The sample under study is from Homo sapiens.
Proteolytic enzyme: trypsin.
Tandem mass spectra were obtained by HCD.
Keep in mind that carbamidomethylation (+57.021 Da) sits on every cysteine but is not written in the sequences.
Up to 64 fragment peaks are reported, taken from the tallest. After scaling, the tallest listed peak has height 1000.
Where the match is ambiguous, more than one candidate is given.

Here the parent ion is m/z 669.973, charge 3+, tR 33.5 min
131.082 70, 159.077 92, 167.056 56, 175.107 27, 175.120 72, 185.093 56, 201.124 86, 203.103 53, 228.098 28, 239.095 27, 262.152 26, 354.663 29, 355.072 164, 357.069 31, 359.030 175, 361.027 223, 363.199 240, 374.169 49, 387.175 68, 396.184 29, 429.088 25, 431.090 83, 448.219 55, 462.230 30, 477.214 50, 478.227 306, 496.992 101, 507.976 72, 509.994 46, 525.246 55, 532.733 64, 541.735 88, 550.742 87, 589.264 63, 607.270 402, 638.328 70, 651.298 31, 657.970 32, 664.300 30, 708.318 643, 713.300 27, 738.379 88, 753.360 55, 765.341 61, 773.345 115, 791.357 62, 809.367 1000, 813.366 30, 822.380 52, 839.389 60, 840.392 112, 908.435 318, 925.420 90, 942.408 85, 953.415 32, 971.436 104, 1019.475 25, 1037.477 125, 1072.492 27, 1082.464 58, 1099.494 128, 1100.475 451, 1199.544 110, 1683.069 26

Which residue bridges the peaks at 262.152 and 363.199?
The spacing of 101.047 matches threonine (T), whose residue mass is 101.048.

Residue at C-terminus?
It is arginine (R).

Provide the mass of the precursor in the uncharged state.
The value is 2006.897 Da, the product of (m/z − 1.00728) and 3.

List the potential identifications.
GTSAAHLN(+0.98)SMEVTTEDTSR 0.99

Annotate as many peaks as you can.
175.120 (y1 +R) | 262.152 (y2 +S) | 363.199 (y3 +T) | 478.227 (y4 +D) | 607.270 (y5 +E) | 708.318 (y6 +T) | 354.663 (y6(2+)) | 809.367 (y7 +T) | 908.435 (y8 +V) | 1037.477 (y9 +E) | 925.420 (y17(2+)) | 159.077 (b2 +GT) | 525.246 (b6) | 638.328 (b7 +L) | 753.360 (b8 +N(+0.98)) | 840.392 (b9 +S) | 971.436 (b10 +M) | 1100.475 (b11 +E) | 550.742 (b11(2+)) | 1199.544 (b12 +V) | 589.264 (y5-18) | 791.357 (y7-18) | 396.184 (y7-18(2+)) | 1019.475 (y9-18) | 228.098 (b3-18) | 822.380 (b9-18) | 953.415 (b10-18) | 477.214 (b10-18(2+)) | 1082.464 (b11-18) | 541.735 (b11-18(2+)) | 131.082 (a2) | 664.300 (parent-17(3+)) | 175.107 (int. TT-28) | 185.093 (int. TT-18) | 201.124 (int. VT) | 203.103 (int. TT)